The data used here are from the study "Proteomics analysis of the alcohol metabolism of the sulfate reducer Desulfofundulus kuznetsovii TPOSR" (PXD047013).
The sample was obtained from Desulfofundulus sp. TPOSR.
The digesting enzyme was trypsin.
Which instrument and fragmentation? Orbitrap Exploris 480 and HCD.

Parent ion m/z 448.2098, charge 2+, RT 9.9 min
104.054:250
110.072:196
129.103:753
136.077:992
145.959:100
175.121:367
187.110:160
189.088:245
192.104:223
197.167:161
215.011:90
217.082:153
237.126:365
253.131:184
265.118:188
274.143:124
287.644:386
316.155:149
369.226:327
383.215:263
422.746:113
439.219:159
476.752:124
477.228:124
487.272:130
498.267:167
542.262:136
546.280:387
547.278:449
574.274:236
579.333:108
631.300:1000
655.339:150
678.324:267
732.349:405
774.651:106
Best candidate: YTGPQC[Propionamide]R (firm)
Formula: C37H58N12O12S
Theoretical neutral mass: 894.4018 Da
Matched intensity: 43%
Backbone bonds with an ion: 5 of 6
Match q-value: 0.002
Source protein: Small ribosomal subunit protein uS4 (rpsD, A0A1M6GAD1)
Position in protein: 4-10
Interpreted peaks:
imm(Y) 136.077
y1 175.121
a2 237.126
b2 265.118
y4++ 287.644
y5++ 316.155
y3 477.228
y4 574.274
y5 631.300
y6 732.349